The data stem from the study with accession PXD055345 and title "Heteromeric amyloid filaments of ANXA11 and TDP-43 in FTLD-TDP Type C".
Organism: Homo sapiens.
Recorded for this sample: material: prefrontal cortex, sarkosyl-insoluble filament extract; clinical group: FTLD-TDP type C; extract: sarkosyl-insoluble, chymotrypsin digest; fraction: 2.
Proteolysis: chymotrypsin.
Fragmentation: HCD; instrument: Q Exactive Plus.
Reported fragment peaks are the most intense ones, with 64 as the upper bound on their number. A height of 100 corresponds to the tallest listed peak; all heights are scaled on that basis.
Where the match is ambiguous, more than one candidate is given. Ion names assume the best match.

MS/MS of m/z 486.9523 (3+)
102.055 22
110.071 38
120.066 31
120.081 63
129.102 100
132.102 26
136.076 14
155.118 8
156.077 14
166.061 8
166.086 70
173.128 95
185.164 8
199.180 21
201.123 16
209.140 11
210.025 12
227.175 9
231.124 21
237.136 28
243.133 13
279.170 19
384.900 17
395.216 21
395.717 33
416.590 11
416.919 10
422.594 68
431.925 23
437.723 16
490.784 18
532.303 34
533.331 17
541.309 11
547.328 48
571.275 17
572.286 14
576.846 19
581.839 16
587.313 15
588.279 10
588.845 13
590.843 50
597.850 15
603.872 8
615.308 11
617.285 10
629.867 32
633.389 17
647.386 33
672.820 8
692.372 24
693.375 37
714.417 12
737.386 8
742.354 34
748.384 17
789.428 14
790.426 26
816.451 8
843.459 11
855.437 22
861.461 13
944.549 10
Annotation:
  102.055 E immonium
  110.071 H immonium
  120.081 F immonium
  166.086 y1
  173.128 a2
  201.123 b2
  279.170 y2
  532.303 b9-H2O^2+
  541.309 b9^2+
  581.839 b10-H2O^2+
  587.313 b5
  590.843 b10^2+
  629.867 y10^2+
  647.386 b11^2+
  816.451 b7
  944.549 b8
Peptide call: SLTRETKKHVLF (99%)
PTMs: none; Matched intensity: 36%; Organism: Homo sapiens